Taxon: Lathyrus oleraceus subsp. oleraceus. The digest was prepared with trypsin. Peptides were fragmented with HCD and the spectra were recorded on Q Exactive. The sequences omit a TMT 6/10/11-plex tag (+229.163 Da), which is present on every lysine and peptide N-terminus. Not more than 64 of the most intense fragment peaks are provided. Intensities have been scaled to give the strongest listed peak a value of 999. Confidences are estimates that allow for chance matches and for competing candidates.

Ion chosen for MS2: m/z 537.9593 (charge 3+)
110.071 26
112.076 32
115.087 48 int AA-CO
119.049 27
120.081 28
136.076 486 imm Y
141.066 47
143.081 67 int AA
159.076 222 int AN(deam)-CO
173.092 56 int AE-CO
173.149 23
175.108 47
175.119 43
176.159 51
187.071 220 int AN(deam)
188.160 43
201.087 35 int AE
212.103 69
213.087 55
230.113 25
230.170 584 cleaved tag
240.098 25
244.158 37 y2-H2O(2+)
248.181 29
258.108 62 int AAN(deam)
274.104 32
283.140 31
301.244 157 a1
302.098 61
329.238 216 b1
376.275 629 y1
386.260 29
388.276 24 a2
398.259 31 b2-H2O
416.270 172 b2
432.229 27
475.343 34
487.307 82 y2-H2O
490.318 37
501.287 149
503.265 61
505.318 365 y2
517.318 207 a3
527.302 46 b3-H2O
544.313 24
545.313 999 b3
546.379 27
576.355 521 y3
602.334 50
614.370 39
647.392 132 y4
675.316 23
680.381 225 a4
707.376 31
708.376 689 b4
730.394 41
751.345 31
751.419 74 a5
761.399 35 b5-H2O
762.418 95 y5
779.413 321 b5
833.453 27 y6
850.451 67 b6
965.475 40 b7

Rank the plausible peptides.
{"VSEYAAN(deam)AAEK": "secure"}

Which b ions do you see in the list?
b1, b2, b3, b4, b5, b6 and b7.

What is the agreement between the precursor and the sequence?
The calculated value is m/z 537.9592, and the resulting error is +0.2 ppm.